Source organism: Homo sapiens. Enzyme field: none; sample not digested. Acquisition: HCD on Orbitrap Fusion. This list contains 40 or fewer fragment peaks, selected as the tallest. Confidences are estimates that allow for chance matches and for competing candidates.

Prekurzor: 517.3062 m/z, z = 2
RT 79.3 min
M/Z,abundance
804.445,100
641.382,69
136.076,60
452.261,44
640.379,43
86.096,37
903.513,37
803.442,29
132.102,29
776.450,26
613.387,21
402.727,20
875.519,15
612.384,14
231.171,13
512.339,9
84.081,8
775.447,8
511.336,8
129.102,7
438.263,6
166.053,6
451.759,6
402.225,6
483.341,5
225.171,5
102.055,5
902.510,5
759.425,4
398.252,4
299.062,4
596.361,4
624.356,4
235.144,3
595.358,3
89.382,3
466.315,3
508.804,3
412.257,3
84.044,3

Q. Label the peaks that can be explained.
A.
84.04 → immonium E-H2O
86.10 → immonium L/I
102.06 → immonium E
132.10 → y1
136.08 → immonium Y
231.17 → y2
398.25 → b4
402.23 → b7 2+
451.76 → b8 2+
483.34 → a5
511.34 → b5
612.38 → a6
640.38 → b6
775.45 → a7
803.44 → b7
902.51 → b8

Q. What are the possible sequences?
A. RLAGLEYVL
Conf.: 99%
Other contenders: none in contention

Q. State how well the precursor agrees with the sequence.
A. A theoretical m/z of 517.3057 puts the error at +1.0 ppm.

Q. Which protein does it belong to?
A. Ribosome production factor 2 homolog (RPF2, Q9H7B2), residues 176 to 184.